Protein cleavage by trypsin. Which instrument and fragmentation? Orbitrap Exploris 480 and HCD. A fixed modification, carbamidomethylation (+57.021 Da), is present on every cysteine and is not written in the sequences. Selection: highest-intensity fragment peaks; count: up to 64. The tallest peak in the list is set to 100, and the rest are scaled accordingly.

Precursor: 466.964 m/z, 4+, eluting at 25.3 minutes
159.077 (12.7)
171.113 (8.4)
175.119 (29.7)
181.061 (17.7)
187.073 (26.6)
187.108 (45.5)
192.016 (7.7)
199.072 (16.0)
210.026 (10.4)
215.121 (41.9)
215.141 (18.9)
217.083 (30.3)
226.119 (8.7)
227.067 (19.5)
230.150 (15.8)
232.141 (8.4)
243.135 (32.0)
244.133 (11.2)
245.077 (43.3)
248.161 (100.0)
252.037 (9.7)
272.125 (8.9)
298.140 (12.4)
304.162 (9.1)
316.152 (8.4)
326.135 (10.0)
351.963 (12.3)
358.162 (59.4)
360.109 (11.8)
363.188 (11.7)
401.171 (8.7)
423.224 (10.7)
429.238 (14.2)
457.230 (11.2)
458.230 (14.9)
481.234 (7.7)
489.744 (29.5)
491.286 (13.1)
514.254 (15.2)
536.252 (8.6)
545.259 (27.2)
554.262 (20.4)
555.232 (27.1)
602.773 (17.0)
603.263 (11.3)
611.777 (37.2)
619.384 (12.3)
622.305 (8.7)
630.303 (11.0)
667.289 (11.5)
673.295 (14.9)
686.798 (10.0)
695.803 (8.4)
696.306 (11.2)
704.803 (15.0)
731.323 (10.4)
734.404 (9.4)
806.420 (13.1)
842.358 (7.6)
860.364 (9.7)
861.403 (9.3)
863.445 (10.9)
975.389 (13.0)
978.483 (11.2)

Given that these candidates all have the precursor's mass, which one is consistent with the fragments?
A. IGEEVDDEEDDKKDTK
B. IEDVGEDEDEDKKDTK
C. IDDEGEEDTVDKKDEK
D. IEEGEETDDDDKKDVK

B, IEDVGEDEDEDKKDTK. Series b and y, matched ions: 10 for A, 15 for B, 0 for C and 1 for D.

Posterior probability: 99%
Peak assignments: 159.077 is internal GE-CO, 187.073 is internal GE, 199.072 is internal DT-H2O, 215.141 is a2, 217.083 is internal DT, 227.067 is internal ED-H2O, 230.150 is y2-H2O, 243.135 is b2, 245.077 is internal ED, 248.161 is y2, 272.125 is internal DVG, 358.162 is b3, 363.188 is y3, 401.171 is internal EDVG, 423.224 is y7-H2O++, 429.238 is a4, 457.230 is b4, 481.234 is y8-NH3++, 489.744 is y8++, 491.286 is y4, 514.254 is b5, 545.259 is y9-H2O++, 554.262 is y9++, 602.773 is y10-H2O++, 603.263 is y10-NH3++, 611.777 is y10++, 619.384 is y5, 667.289 is y11-H2O++, 695.803 is y12-H2O++, 696.306 is y12-NH3++, 704.803 is y12++, 734.404 is y6, 863.445 is y7, 978.483 is y8